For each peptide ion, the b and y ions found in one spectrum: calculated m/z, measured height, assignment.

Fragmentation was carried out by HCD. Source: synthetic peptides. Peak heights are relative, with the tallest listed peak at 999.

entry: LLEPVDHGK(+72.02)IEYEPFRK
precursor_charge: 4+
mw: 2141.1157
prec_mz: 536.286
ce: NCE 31
mass: [1338.7052, 1081.5676, 968.4836, 958.4811, 893.9598, 845.4334, 839.4410, 795.8992, 738.3857, 676.3777, 669.8563, 652.3483, 596.3090, 547.3351, 484.7455, 450.2823, 435.2346, 420.2242, 392.2204, 303.2139, 274.1712, 227.1754, 147.1128]
ab: [64, 116, 167, 61, 101, 226, 307, 81, 192, 201, 85, 191, 421, 999, 15, 108, 57, 260, 82, 28, 388, 592, 393]
ion: ["y10+", "y8+", "y7+", "y15++", "y14++", "y13++", "y6+", "y12++", "y11++", "y5+", "y10++", "b11++", "y14+++", "y4+", "y7++", "y3+", "b11+++", "y6++", "b10+++", "y2+", "y4++", "b2+", "y1+"]

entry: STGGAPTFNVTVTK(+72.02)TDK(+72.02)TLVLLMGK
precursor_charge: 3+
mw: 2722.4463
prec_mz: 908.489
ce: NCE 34
mass: [1591.8975, 1490.8499, 1290.7338, 1233.6110, 1189.6860, 1132.5634, 1074.6592, 932.4472, 874.5430, 833.3788, 773.4954, 719.3359, 660.4113, 561.3429, 448.2588, 374.1670, 335.1747, 303.1299, 204.1343, 189.0870, 147.1128]
ab: [341, 187, 755, 123, 472, 258, 238, 305, 478, 183, 386, 86, 446, 817, 583, 334, 999, 135, 955, 228, 439]
ion: ["y13+", "y12+", "y11+", "b13+", "y10+", "b12+", "y9+", "b10+", "y8+", "b9+", "y7+", "b8+", "y6+", "y5+", "y4+", "b5+", "y3+", "b4+", "y2+", "b2+", "y1+"]

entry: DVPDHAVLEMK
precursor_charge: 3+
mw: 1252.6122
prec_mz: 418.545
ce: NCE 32
mass: [942.4713, 847.4308, 827.4444, 690.3855, 619.3484, 554.2606, 520.2657, 471.7393, 414.2258, 407.1959, 318.1428, 312.1554, 310.1778, 278.1533, 215.1026, 147.1128]
ab: [26, 1, 68, 127, 52, 1, 999, 75, 227, 26, 63, 1, 17, 230, 130, 185]
ion: ["y8+", "b8+", "y7+", "y6+", "y5+", "b10++", "y9++", "y8++", "y7++", "y3+", "b6++", "b3+", "y5++", "y2+", "b2+", "y1+"]

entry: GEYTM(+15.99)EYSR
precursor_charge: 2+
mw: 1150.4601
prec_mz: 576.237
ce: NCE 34
mass: [965.4033, 802.3400, 701.2923, 554.2569, 483.2053, 425.2143, 401.6736, 351.1498, 350.1347, 262.1510, 187.0713, 175.1190]
ab: [373, 675, 673, 683, 55, 405, 109, 67, 75, 232, 466, 999]
ion: ["y7+", "y6+", "y5+", "y4+", "y7++", "y3+", "y6++", "y5++", "b3+", "y2+", "b2+", "y1+"]

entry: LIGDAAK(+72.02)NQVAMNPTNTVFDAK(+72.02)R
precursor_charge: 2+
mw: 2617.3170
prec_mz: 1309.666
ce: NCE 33
mass: [1635.8159, 1536.7476, 1465.7104, 1334.6699, 1222.6100, 1220.6270, 908.4836, 807.4359, 708.3675, 561.2991, 446.2722, 175.1190]
ab: [203, 549, 310, 543, 583, 999, 343, 219, 404, 182, 977, 821]
ion: ["y14+", "y13+", "y12+", "y11+", "b22++", "y10+", "y7+", "y6+", "y5+", "y4+", "y3+", "y1+"]

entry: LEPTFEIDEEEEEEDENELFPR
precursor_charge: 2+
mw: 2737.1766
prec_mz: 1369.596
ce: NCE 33
mass: [1908.7617, 1793.7349, 1664.6923, 1535.6497, 1406.6071, 1277.5645, 1148.5219, 1019.4792, 904.4523, 775.4097, 661.3668, 588.3028, 532.3242, 419.2401, 272.1717, 243.1339, 175.1190]
ab: [291, 245, 389, 436, 445, 264, 536, 418, 804, 592, 156, 390, 330, 713, 999, 339, 655]
ion: ["y15+", "y14+", "y13+", "y12+", "y11+", "y10+", "y9+", "y8+", "y7+", "y6+", "y5+", "b5+", "y4+", "y3+", "y2+", "b2+", "y1+"]

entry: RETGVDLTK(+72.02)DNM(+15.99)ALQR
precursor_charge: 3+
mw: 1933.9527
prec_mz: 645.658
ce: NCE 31
mass: [1301.6332, 1187.5902, 1164.5677, 1072.5634, 1063.5200, 872.4472, 863.4040, 816.8985, 771.3995, 748.3770, 724.8380, 658.3155, 651.3203, 634.3341, 543.2885, 532.2637, 444.2201, 436.7273, 432.2056, 416.2616, 329.6614, 303.1775, 286.1510, 175.1190]
ab: [42, 83, 30, 95, 352, 358, 642, 29, 308, 155, 140, 999, 35, 383, 231, 91, 107, 125, 11, 268, 61, 482, 361, 865]
ion: ["b11+", "b10+", "y9+", "b9+", "y8+", "b8+", "y7+", "b14++", "b7+", "y6+", "b12++", "b6+", "b11++", "y5+", "b5+", "y8++", "b4+", "b8++", "y7++", "y3+", "b6++", "y2+", "b2+", "y1+"]

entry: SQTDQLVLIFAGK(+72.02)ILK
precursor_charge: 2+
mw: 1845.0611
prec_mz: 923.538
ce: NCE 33
mass: [1630.9778, 1529.9302, 1414.9032, 1286.8446, 1173.7605, 1074.6921, 961.6081, 885.4677, 848.5240, 772.3835, 701.4556, 673.3151, 630.4185, 573.3970, 560.2311, 432.1725, 373.2809, 317.1456, 260.1969, 216.0979, 147.1128]
ab: [154, 105, 58, 341, 724, 999, 560, 92, 813, 97, 321, 175, 382, 129, 110, 161, 179, 167, 108, 575, 178]
ion: ["y14+", "y13+", "y12+", "y11+", "y10+", "y9+", "y8+", "b8+", "y7+", "b7+", "y6+", "b6+", "y5+", "y4+", "b5+", "b4+", "y3+", "b3+", "y2+", "b2+", "y1+"]

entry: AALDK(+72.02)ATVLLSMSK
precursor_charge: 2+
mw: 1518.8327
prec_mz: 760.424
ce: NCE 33
mass: [1377.7657, 1264.6818, 1149.6548, 949.5387, 878.5016, 777.4539, 678.3855, 642.3457, 575.3311, 571.3086, 565.3014, 452.2173, 372.2003, 371.1925, 365.1853, 256.1656, 234.1448, 147.1128, 143.0815]
ab: [79, 478, 351, 999, 707, 305, 445, 56, 39, 95, 389, 533, 29, 195, 141, 173, 217, 177, 253]
ion: ["y12+", "y11+", "y10+", "y9+", "y8+", "y7+", "y6+", "b6+", "y10++", "b5+", "y5+", "y4+", "b7++", "b4+", "y3+", "b3+", "y2+", "y1+", "b2+"]

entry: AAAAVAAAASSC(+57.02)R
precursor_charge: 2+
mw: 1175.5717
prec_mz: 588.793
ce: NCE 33
mass: [1034.5048, 963.4677, 892.4305, 793.3621, 722.3250, 668.3726, 651.2879, 597.3355, 580.2508, 526.2984, 509.2137, 455.2613, 422.1816, 384.2242, 335.1496, 285.1557, 214.1186, 175.1190, 143.0815]
ab: [54, 127, 379, 999, 550, 6, 374, 26, 246, 72, 153, 106, 58, 161, 31, 425, 416, 52, 145]
ion: ["y11+", "y10+", "y9+", "y8+", "y7+", "b9+", "y6+", "b8+", "y5+", "b7+", "y4+", "b6+", "y3+", "b5+", "y2+", "b4+", "b3+", "y1+", "b2+"]

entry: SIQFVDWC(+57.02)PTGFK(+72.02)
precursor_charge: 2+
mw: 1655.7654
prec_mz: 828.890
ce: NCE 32
mass: [621.3243, 575.3188, 524.2715, 476.2504, 366.2024, 329.1819, 201.1234]
ab: [999, 42, 40, 197, 8, 782, 586]
ion: ["y5+", "b5+", "y4+", "b4+", "y2+", "b3+", "b2+"]